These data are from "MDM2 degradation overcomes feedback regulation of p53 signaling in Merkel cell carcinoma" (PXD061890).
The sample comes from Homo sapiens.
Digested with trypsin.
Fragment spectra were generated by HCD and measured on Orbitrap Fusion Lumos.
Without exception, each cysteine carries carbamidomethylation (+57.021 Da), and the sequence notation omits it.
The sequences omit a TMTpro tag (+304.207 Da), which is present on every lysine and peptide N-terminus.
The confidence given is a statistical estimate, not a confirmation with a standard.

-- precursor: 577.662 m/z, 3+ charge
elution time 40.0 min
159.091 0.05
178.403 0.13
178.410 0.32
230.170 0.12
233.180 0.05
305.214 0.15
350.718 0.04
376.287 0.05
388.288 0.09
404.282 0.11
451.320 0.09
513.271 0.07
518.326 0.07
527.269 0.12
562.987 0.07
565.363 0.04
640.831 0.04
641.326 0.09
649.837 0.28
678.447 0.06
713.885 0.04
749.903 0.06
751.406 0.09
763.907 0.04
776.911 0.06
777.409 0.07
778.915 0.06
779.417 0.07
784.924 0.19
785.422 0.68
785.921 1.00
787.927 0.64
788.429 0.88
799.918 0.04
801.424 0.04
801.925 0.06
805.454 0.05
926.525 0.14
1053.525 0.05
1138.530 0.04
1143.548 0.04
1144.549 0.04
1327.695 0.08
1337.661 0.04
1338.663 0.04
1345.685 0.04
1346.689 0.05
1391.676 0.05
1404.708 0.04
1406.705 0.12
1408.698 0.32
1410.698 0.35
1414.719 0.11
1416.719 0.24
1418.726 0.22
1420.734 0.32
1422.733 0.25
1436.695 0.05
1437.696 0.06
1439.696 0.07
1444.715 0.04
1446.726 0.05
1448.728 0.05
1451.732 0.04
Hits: {"VNWTPEINK and a sodium ion in place of a proton (+21.982 Da), position not fixed by the fragments": "90%"}
Source protein: Structural maintenance of chromosomes flexible hinge domain-containing protein 1 (SMCHD1, A6NHR9)
Protein's organism: Homo sapiens
Annotated peaks: 788.43 [b(4)-NH3], 305.21 [cleaved tag], 926.53 [y(5)], 404.28 [b(1)], 451.32 [y(1)], 1327.70 [y(8)], 518.33 [b(2)], 678.45 [y(3)], 376.29 [a(1)], 1053.53 [b(6)], 805.45 [b(4)], 159.09 [W immonium], 565.36 [y(2)]